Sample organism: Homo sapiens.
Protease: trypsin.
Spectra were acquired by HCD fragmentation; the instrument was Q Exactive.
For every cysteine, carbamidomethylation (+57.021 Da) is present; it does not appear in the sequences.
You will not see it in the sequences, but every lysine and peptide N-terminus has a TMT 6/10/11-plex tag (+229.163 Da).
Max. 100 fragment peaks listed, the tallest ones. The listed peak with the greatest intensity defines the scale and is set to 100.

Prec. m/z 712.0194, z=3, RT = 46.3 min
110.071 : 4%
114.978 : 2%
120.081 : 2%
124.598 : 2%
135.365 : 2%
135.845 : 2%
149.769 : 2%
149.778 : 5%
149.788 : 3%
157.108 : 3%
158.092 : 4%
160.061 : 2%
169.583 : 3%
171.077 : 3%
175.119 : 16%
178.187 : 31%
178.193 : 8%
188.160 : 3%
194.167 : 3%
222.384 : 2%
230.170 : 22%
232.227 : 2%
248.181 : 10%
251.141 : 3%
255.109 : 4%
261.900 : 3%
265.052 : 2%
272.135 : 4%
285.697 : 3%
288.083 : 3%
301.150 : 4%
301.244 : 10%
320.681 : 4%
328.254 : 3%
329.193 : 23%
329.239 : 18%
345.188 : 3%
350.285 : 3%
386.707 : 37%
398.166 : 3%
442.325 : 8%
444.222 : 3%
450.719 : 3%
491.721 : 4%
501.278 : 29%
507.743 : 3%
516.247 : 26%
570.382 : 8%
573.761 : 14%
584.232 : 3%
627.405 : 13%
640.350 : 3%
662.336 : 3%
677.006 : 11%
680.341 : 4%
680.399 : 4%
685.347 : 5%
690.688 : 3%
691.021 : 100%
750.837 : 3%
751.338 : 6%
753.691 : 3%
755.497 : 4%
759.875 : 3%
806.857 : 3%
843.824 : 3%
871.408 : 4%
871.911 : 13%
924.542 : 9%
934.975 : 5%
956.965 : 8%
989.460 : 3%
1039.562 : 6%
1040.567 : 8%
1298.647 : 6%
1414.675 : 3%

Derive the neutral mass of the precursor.
The calculation (m/z − 1.00728) × 3 returns 2133.036 Da.

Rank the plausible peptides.
  VLQGM(ox)VDDGSDDRPAGTR (prob. 0.99)

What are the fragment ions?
{"157.108": "y1-H2O+", "158.092": "y1-NH3+", "175.119": "y1+", "230.170": "tag ion", "251.141": "y5++", "288.083": "int DDG", "301.244": "a1+", "320.681": "y6-NH3++", "329.193": "y6++", "329.239": "b1+", "386.707": "y7++", "442.325": "b2+", "444.222": "y8++", "501.278": "y5+", "516.247": "y10++", "570.382": "b3+", "573.761": "y11++", "627.405": "b4+", "640.350": "y6-NH3+", "690.688": "precursor-CH4SO+++", "924.542": "b7-CH4SO+", "1039.562": "b8-CH4SO+", "1298.647": "b11-CH4SO+"}

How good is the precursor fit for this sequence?
Expected m/z 712.0181; deviation +1.9 ppm.